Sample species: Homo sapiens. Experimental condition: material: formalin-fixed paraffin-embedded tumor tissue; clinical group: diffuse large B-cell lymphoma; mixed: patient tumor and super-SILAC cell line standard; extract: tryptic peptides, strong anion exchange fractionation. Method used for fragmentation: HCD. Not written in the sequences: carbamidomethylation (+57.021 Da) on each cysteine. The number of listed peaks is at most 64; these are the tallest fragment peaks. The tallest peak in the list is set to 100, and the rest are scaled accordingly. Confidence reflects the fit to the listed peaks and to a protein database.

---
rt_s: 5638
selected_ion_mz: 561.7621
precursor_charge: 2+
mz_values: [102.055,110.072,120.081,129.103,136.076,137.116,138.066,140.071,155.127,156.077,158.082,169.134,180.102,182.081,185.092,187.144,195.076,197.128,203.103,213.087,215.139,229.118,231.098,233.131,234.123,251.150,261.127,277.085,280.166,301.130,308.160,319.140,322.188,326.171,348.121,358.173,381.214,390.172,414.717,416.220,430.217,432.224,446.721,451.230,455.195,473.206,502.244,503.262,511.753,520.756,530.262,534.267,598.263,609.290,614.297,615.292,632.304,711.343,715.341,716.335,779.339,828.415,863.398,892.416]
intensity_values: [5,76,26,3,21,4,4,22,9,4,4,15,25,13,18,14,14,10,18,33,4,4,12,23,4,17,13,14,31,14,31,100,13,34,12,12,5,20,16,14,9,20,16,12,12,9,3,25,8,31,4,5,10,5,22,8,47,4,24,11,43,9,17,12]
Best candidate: ETLM[Oxidation]EALHY
How sure: near certain
Could also be: none
PTMs: oxidation on M4 | Molecular formula: C49H75N11O17S | Calculated mass: 1121.5063 Da | Precursor error: +3.0 ppm | Explained intensity: 63% | Cleavages seen: 7 of 8 | Observed mass: 1121.510 Da
Fragment annotation: y1 182.081, y2 319.140, y3 432.224, y4 503.262, y5 632.304, y6 779.339, y6(2+) 390.172, y7 892.416, b2 231.098, y2-18 301.130, y5-18 614.297, y6-64 715.341, y6-64(2+) 358.173, b2-18 213.087, b3-18 326.171, b4-18 473.206, a1 102.055, a2 203.103, internal-TL-28 187.144, internal-TL-18 197.128, internal-TL 215.139, internal-LM[Oxidation]-28 233.131, internal-LH 251.150, internal-LM[Oxidation] 261.127, internal-M[Oxidation]E 277.085, internal-ALH 322.188, internal-M[Oxidation]EA 348.121, internal-EALH 451.230, imm. H 110.072, imm. Y 136.076